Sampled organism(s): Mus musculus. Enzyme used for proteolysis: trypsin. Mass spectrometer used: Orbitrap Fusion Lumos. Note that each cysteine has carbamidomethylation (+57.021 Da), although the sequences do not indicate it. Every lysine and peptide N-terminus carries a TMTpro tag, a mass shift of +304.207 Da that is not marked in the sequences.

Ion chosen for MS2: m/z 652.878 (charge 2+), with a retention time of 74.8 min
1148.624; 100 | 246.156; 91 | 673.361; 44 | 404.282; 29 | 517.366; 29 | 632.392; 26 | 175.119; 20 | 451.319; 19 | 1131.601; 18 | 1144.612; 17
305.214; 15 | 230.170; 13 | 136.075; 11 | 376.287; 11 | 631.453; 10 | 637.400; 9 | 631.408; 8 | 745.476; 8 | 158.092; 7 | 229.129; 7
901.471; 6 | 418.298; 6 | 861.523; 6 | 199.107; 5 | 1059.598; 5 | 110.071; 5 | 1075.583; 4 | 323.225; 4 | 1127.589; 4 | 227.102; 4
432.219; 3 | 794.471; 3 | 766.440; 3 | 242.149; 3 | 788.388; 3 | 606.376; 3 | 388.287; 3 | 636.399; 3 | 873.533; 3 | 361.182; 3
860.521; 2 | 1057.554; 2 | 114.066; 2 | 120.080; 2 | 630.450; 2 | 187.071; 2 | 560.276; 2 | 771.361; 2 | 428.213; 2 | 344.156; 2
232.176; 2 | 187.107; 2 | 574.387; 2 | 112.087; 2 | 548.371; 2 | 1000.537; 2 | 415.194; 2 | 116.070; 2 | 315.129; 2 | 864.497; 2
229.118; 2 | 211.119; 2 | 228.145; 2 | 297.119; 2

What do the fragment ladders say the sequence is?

The precursor ion (m/z 652.878, charge 2+) has a neutral mass of 1303.741 Da.

Reading the y ions from the C-terminus, with water plus a proton (19.018) as the start:
y1 175.119: +156.101 = R
y2 246.156: +71.037 = A
y3 361.182: +115.026 = D
y4 432.219: +71.037 = A
y5 560.276: +128.057 = Q
y6 673.361: +113.085 = L/I
y7 788.388: +115.027 = D
y8 901.471: +113.083 = L/I
How far from the last y ion to MH+? 403.28 = V with the terminal +304.21

Here is the b series, read from the N-terminus and starting from a proton (1.007):
b1 404.282: +403.275 = V with the terminal +304.21
b2 517.366: +113.084 = L/I
b3 632.392: +115.026 = D
b4 745.476: +113.084 = L/I
b5 873.533: +128.057 = Q
b(n) 1059.598: +186.065 = a gap (could be W, or A + D, or E + G, in either order)
Mass difference, last b ion to MH+ minus H2O: 227.14 = a gap (could be A + R, or L/I + N, or Q + V, in either order)

Record: peptide VLDLQADAR, matched; mass 1303.742 Da, calculated. The masses do not tell L from I, so that choice is not read from the ladders.

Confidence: 99%
Fragment annotation: 246.156 -> y2 | 673.361 -> y6 | 404.282 -> b1 | 517.366 -> b2 | 632.392 -> b3 | 175.119 -> y1 | 305.214 -> cleaved tag | 376.287 -> a1 | 745.476 -> b4 | 158.092 -> y1-NH3 | 229.129 -> y2-NH3 | 901.471 -> y8 | 1059.598 -> b7 | 432.219 -> y4 | 242.149 -> internal LQ | 788.388 -> y7 | 873.533 -> b5 | 361.182 -> y3 | 187.071 -> internal AD | 560.276 -> y5 | 771.361 -> y7-NH3 | 428.213 -> internal DLQA | 344.156 -> y3-NH3 | 112.087 -> immonium R-NH3 | 415.194 -> y4-NH3 | 315.129 -> internal QAD | 229.118 -> internal LD | 228.145 -> y2-H2O